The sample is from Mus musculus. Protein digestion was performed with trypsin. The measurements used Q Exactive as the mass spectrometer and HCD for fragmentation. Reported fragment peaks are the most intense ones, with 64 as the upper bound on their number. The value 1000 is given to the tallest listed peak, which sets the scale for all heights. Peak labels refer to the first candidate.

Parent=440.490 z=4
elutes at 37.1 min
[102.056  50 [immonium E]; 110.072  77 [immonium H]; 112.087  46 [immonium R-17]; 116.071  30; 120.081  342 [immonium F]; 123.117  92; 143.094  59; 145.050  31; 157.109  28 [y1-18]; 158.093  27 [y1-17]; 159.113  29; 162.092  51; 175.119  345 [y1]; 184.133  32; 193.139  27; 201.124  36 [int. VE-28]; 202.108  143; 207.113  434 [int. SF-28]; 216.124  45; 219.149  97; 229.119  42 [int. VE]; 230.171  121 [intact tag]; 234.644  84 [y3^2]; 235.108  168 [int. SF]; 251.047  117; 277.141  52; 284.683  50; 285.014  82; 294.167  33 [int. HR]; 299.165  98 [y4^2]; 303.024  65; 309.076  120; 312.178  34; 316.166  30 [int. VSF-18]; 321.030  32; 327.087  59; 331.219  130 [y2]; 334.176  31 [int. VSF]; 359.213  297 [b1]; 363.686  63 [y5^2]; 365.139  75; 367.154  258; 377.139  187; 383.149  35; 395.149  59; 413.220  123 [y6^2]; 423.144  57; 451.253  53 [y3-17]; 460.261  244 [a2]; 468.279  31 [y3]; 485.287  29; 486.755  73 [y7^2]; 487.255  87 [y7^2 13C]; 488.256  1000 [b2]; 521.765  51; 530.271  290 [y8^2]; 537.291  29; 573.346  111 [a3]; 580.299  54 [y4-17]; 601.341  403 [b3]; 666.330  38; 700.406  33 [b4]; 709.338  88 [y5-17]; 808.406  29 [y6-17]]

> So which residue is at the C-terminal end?
Arginine (R).

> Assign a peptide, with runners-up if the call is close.
1) [TMT6plex]-EEIVSFVEEHRR	near certain, 99%

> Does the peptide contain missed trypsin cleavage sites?
Yes, 1; the enzyme did not cut after R11.

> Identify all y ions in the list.
y1, y2, y3, y4, y5, y6, y7 and y8.